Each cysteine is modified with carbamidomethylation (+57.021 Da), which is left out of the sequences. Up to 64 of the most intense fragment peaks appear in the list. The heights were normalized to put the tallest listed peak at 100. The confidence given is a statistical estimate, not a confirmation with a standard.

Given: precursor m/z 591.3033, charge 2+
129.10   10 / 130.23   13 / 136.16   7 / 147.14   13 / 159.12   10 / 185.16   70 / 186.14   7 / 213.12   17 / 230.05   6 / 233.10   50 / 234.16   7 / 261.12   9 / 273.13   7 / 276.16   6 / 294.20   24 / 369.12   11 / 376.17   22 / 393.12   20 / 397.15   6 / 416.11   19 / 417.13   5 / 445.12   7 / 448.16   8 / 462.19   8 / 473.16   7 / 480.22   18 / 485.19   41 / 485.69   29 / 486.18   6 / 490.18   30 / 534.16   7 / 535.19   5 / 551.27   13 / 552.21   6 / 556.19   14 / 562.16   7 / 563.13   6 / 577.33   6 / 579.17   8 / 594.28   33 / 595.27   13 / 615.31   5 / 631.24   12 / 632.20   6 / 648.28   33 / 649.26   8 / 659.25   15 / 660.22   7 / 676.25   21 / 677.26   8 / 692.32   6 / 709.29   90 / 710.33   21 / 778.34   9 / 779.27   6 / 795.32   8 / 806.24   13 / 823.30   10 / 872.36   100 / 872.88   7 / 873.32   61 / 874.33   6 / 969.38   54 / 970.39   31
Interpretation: LVPYDNWFK - 0.99
Modifications: none
Chemical formula: C59H80N12O14
Monoisotopic mass: 1180.5917 Da
Precursor error: +0.3 ppm
Explained intensity: 51%
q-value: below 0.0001
Source protein: Phycobilisome 7.8 kDa linker polypeptide, allophycocyanin-associated, core (Tery_3647, Q10YG2)
Location: 30-38
Taxon: Trichodesmium erythraeum
Measured neutral mass: 1180.592 Da
Order not shown by the fragments: L1-V2
Fragment ions:
129.10: y1-H2O
136.16: imm. Y
147.14: y1
159.12: imm. W
185.16: a2
213.12: b2
276.16: y2-H2O
294.20: y2
462.19: y3-H2O
473.16: b4
480.22: y3
485.19: y7^2
577.33: y4-NH3
594.28: y4
595.27: y4 iso1
692.32: y5-NH3
709.29: y5
710.33: y5 iso1
872.36: y6
969.38: y7
970.39: y7 iso1

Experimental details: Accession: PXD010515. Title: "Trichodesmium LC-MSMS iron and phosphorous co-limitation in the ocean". The sample is from Trichodesmium erythraeum IMS101. The sample was digested using trypsin. The peptides were measured on Orbitrap Fusion. Fragment masses are of low resolution, good to about 0.5 m/z.